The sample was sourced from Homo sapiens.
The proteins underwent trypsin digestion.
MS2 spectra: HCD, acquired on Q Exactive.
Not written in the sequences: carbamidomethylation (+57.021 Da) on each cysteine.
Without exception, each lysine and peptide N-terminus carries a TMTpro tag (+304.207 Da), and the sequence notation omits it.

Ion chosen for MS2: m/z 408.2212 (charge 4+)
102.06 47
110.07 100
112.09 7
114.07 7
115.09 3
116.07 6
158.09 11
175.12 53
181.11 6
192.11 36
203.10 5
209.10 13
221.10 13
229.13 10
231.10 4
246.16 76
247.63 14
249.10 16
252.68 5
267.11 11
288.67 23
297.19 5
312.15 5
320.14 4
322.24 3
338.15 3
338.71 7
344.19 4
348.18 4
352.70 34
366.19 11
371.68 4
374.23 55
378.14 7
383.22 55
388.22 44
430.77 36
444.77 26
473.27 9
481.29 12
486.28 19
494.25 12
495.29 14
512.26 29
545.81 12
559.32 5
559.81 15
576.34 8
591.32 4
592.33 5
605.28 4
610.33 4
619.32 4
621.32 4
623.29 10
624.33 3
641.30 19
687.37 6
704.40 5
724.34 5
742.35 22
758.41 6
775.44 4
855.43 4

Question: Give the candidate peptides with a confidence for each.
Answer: RDQALTEEHAR [99%]

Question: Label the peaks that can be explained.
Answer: y1+ (175.12), y2+ (246.16), y3+ (383.22), y3++ (192.11), y4+ (512.26), y5+ (641.30), y6+ (742.35), y6++ (371.68), y7+ (855.43), b2+ (576.34), b2++ (288.67), b3+ (704.40), b3++ (352.70), b4+ (775.44), b4++ (388.22), b5++ (444.77), b6++ (495.29), b7++ (559.81), b8++ (624.33), y1-NH3+ (158.09), y2-NH3+ (229.13), y3-NH3+ (366.19), y4-H2O+ (494.25), y4-H2O++ (247.63), y5-H2O+ (623.29), y5-H2O++ (312.15), y6-H2O+ (724.34), b2-NH3+ (559.32), b3-NH3+ (687.37), b3-NH3++ (344.19), b4-NH3+ (758.41), b6-H2O++ (486.28), internal-HA-CO (181.11), internal-TE-CO (203.10), internal-HA (209.10), internal-TE (231.10), internal-EH-H2O (249.10), internal-EH (267.11), internal-EHA-H2O (320.14), internal-EHA (338.15), imm. E (102.06), imm. H (110.07), imm. R-NH3 (112.09)

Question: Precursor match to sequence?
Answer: By calculation the m/z is 408.2212, which means an error of +0.1 ppm.

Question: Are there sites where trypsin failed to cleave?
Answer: 1: after R1.

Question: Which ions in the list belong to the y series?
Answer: y1, y2, y3, y4, y5, y6 and y7.